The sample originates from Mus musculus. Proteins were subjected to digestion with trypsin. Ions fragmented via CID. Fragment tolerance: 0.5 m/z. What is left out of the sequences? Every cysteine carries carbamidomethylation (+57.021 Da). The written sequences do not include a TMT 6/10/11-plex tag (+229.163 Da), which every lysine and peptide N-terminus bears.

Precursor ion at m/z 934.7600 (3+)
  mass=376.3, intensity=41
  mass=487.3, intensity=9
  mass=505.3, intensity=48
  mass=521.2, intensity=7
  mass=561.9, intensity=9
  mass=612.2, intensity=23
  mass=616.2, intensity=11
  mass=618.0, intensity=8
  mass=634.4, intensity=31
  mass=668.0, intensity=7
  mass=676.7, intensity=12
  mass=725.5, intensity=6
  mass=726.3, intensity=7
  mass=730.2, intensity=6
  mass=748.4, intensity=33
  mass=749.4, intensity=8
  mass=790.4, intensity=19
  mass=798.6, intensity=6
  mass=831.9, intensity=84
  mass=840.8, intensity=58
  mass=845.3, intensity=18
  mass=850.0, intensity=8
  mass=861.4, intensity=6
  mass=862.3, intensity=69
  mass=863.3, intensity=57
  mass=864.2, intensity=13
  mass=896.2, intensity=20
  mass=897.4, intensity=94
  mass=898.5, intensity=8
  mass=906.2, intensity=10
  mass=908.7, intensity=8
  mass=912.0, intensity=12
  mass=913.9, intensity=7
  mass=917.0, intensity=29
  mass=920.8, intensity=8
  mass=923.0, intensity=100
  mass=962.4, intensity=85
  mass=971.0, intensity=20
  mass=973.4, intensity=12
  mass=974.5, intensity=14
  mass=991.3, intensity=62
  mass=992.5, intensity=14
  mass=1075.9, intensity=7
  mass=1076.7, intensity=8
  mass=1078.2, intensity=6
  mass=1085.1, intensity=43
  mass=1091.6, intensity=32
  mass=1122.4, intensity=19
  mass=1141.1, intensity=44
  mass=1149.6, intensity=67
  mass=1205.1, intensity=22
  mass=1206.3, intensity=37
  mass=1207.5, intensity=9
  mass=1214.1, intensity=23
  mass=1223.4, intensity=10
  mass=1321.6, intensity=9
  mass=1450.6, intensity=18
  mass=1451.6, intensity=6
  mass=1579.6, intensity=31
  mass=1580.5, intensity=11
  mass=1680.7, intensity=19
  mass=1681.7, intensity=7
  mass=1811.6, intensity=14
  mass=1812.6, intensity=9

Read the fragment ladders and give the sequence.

The precursor sits at m/z 934.7600 with charge 3+, so the neutral mass is 2801.258 Da.

The y ions, taken from the C-terminus, build up from water plus a proton (19.018):
y1 376.3: +357.3 = K(+229.16)
y2 505.3: +129.0 = E
y3 634.4: +129.1 = E
y4 748.4: +114.0 = N
y5 862.3: +113.9 = N
y6 991.3: +129.0 = E
y7 1122.4: +131.1 = M
y8 1223.4: +101.0 = T
Remaining mass between the last y ion and MH+: 1578.9 = a gap that this step does not resolve

b ions: N-terminus first, starting mass one proton (1.007):
b2 521.2: +520.2 = a gap consistent with C(+57.02) + M, or Q + Y, after taking off the terminal +229.16
b ion 962.4: +441.2 = a gap that this step does not resolve
b ion 1091.6: +129.2 = E
b ion 1206.3: +114.7 = D
b ion 1321.6: +115.3 = D
b ion 1450.6: +129.0 = E
b ion 1579.6: +129.0 = E
b ion 1680.7: +101.1 = T
b ion 1811.6: +130.9 = M

These steps get as far as <520.2><441.2>EDDEETMENNEEK, leaving the gaps open.

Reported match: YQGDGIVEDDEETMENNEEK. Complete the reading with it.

- [TMT6plex]-YQ: calculated 520.285, observed 520.2
- GDGIV: calculated 441.222, observed 441.2
Whole peptide: calculated 2801.259 Da, measured 2801.258.

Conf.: 0.99
Peak identities: {"y1": 376.3, "y2": 505.3, "y3": 634.4, "y4": 748.4, "y5": 862.3, "y6": 991.3, "y7": 1122.4, "y7^2": 561.9, "y8": 1223.4, "y8^2": 612.2, "y9^2": 676.7, "y11^2": 798.6, "y13^2": 920.8, "b2": 521.2, "b7": 962.4, "b8": 1091.6, "b9": 1206.3, "b10": 1321.6, "b11": 1450.6, "b11^2": 726.3, "b12": 1579.6, "b12^2": 790.4, "b13": 1680.7, "b13^2": 840.8, "b14": 1811.6, "b14^2": 906.2, "b17^2": 1085.1, "b18^2": 1149.6, "b19^2": 1214.1, "y3-H2O": 616.2, "y4-H2O": 730.2, "y6-H2O": 973.4, "y13-H2O^2": 912.0, "b13-H2O^2": 831.9, "b14-H2O^2": 897.4, "b17-H2O^2": 1075.9, "y2-H2O or y6-H2O^2": 487.3, "b6-H2O or y5-NH3": 845.3, "y4 13C": 749.4, "y6 13C": 992.5, "b11 13C": 1451.6, "b12 13C": 1580.5, "b13 13C": 1681.7, "b14 13C": 1812.6}